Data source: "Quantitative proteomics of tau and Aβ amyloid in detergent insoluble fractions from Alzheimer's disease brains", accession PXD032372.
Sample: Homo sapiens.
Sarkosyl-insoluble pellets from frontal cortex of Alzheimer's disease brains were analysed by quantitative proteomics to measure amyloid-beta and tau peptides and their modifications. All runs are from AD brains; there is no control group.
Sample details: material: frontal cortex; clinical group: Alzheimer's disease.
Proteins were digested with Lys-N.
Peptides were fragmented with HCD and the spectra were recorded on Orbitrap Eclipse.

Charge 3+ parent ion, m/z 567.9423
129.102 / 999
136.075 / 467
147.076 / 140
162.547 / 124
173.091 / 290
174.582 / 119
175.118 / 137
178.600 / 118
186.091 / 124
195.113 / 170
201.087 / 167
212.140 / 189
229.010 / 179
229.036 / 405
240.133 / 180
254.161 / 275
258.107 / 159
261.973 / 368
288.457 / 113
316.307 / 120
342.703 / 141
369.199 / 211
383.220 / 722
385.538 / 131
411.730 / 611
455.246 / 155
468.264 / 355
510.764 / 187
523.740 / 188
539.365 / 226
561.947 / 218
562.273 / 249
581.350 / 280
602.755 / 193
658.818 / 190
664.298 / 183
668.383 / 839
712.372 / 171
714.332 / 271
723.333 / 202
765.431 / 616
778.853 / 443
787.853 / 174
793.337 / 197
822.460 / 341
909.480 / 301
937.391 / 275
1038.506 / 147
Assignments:
- 136.075: imm. Y
- 175.118: y1
- 240.133: b2-NH3
- 258.107: int QE
- 369.199: y2
- 383.220: y6^2
- 411.730: y7^2
- 455.246: y8^2
- 468.264: y3
- 510.764: y9-H2O^2
- 561.947: prec-H2O^3
- 562.273: prec-NH3^3
- 581.350: y4
- 658.818: y11^2
- 664.298: b5
- 668.383: y5
- 714.332: y12-H2O^2
- 723.333: y12^2
- 765.431: y6
- 778.853: y13-NH3^2
- 793.337: b6
- 822.460: y7
- 909.480: y8
- 937.391: b8
Candidate: KQEYDESGPSIVH[Carbamidomethyl]R (confidence 0.90)
Modified residues: carbamidomethylation on H13; Elemental formula: C72H112N22O26; Monoisotopic mass: 1700.8118 Da; Mass error: -4.0 ppm; Cleavages seen: 11 of 13; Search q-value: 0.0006; Precursor neutral mass: 1700.805 Da; Residues whose order the peaks leave open: K1-Q2, Y4-D5